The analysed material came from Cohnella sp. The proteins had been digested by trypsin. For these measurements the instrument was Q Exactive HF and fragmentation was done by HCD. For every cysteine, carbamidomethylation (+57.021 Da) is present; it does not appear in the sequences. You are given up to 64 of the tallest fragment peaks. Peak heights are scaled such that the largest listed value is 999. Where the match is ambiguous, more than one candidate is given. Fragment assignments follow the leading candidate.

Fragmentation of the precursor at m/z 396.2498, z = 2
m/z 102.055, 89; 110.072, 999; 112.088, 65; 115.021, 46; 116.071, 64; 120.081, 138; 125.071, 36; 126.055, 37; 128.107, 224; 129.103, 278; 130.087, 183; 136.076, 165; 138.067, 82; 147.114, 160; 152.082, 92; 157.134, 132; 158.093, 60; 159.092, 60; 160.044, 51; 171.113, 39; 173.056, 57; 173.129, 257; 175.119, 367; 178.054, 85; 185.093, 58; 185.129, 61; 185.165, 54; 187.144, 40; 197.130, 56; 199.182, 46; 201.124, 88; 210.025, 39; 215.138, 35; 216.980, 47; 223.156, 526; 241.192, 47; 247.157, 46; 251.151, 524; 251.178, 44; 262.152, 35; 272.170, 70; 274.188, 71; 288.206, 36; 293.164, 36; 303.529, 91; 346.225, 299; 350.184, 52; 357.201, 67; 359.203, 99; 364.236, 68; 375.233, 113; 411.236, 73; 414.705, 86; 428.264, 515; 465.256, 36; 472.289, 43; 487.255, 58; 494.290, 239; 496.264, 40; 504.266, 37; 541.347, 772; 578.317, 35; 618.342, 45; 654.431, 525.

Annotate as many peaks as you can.
y(1) = 175.119, y(4) = 428.264, y(5) = 541.347, y(6) = 654.431, b(2) = 251.151, b(3) = 364.236, y(1)-17 = 158.093, y(4)-17 = 411.236, b(3)-18 = 346.225, a(2) = 223.156, PV internal = 197.130, immonium H = 110.072, immonium R-17 = 112.088

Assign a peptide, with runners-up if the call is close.
HLLPVGR - 95%

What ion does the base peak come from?
m/z 110.072 corresponds to immonium H, i.e. the immonium ion of histidine.

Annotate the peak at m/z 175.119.
The ion y(1) gives the peak at m/z 175.119; it corresponds to the last residue (R), charge 1+.